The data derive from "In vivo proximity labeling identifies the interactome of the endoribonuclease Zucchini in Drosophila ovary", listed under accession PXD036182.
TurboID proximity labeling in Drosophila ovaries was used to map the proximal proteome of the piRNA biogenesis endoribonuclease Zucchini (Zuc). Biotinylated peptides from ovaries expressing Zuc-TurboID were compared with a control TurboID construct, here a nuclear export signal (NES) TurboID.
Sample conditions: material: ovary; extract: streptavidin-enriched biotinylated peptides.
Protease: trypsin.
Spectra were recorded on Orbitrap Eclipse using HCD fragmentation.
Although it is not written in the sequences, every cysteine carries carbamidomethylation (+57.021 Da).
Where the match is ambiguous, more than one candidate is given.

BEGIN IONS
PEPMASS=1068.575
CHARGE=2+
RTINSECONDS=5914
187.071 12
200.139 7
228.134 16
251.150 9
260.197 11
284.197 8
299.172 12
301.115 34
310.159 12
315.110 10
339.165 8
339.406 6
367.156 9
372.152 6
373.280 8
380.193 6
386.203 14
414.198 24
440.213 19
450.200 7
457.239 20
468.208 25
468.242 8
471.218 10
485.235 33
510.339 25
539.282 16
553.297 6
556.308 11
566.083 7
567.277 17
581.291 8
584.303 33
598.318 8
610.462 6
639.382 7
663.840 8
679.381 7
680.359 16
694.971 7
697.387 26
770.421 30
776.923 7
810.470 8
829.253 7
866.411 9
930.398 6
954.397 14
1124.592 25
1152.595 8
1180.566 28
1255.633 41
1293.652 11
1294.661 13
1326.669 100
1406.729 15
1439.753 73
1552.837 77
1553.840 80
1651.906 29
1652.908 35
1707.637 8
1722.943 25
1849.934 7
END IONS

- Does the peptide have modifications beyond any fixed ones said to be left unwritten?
  Yes (biotinylation on K11).

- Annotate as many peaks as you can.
  1326.669 y9, 1553.840 y11 isotope, 1552.837 y11, 1439.753 y10, 1255.633 y8, 1652.908 y12 isotope, 301.115 b3, 584.303 b6, 485.235 b5, 770.421 y6, 1651.906 y12, 697.387 b7, 1722.943 y13, 468.208 b5-NH3, 510.339 y4, 1124.592 y7, 414.198 b4, 457.239 a5, 567.277 b6-NH3, 680.359 b7-NH3, 228.134 internal NL, 386.203 a4, 299.172 internal NLA, 187.071 b2, 556.308 a6, 260.197 y2, 251.150 internal HI, 284.197 internal LAV, 810.470 b8, 663.840 y9++, 373.280 y3, 679.381 b7-H2O, 200.139 internal NL-CO, 776.923 y11++, 639.382 y5, 380.193 internal EHI

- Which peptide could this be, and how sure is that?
  GENLAVLIAMK(+226.08)MEHILK 90%

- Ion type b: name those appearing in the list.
  b2, b3, b4, b5, b6, b7 and b8.

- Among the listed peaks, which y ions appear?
  y2, y3, y4, y5, y6, y7, y8, y9, y10, y11, y12 and y13.

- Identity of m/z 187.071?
  The ion observed at m/z 187.071 is b2. It represents the first 2 residues (GE), charge 1+.

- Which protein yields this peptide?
  GM14617p (Mccc1, Q9V9T5), residues 648 to 664.